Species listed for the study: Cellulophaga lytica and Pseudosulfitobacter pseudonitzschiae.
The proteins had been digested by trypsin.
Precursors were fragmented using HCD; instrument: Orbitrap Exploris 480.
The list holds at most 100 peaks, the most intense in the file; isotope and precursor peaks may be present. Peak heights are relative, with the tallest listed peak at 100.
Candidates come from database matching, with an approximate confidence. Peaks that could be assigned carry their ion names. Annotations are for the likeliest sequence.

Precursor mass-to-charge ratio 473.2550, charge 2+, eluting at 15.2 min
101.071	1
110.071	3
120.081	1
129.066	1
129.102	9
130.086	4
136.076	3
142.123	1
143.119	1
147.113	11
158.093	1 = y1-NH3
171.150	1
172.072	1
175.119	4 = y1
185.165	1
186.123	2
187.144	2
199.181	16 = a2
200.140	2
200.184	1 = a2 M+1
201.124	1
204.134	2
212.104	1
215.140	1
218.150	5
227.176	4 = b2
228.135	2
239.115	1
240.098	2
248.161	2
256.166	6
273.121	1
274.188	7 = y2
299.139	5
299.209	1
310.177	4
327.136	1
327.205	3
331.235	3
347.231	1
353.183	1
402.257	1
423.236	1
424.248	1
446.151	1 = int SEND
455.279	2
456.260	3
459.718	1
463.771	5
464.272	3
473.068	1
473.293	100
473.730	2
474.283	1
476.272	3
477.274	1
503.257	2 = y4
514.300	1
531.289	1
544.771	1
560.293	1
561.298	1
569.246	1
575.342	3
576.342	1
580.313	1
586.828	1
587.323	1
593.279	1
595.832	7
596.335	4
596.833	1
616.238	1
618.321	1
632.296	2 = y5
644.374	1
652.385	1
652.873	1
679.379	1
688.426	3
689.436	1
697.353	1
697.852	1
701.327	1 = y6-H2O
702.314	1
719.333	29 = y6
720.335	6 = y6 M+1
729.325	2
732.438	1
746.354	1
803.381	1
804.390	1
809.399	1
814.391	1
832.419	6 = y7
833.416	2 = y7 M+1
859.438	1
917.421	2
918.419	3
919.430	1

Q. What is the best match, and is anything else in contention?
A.
#1 LLSENDVR: very strong
Further peaks fit a co-eluting peptide: ITNGINNEHFTR, 3+, precursor 472.57. Ions: b2 215.14, y3 423.24, y4 560.29, y6 803.38, y7 917.42